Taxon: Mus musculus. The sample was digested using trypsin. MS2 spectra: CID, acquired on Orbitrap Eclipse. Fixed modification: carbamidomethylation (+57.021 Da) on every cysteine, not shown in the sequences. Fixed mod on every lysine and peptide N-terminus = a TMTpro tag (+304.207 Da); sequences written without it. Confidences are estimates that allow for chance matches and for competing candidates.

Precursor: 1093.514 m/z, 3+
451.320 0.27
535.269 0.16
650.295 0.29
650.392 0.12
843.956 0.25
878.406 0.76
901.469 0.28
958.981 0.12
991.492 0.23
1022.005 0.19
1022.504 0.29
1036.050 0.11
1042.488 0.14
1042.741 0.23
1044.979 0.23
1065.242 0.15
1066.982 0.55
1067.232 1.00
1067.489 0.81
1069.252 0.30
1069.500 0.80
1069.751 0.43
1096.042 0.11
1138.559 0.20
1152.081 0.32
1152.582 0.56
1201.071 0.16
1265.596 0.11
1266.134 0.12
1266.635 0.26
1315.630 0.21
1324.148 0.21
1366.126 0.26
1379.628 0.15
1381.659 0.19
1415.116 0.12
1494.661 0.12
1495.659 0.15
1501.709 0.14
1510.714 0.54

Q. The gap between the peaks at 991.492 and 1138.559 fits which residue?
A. Gap 147.067: phenylalanine (F), residue mass 147.068.

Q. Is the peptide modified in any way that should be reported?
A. Yes, modified as follows: phosphorylation on S9.

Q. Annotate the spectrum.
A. 451.320 -> y1 | 650.392 -> y6 2+ | 843.956 -> y9 2+ | 901.469 -> y10 2+ | 958.981 -> y11 2+ | 1042.488 -> y12 2+ | 1201.071 -> y15 2+ | 535.269 -> b2 | 650.295 -> b3 | 878.406 -> b5 | 991.492 -> b6 | 1138.559 -> b7 | 1022.005 -> y13-H3PO4 2+ | 1152.081 -> y15-H3PO4 2+ | 1266.134 -> y17-H3PO4 2+ | 1379.628 -> b10-H3PO4 | 1494.661 -> b11-H3PO4 | 1022.504 -> y13-H3PO4 2+ M+1 | 1152.582 -> y15-H3PO4 2+ M+1 | 1266.635 -> y17-H3PO4 2+ M+1 | 1495.659 -> b11-H3PO4 M+1

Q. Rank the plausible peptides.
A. DDDIDLFGS[+79.9663]DDEEESEEAKK (99%)

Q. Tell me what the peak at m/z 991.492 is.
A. The peak at m/z 991.492 belongs to b6, i.e. the first 6 residues (DDDIDL), charge 1+.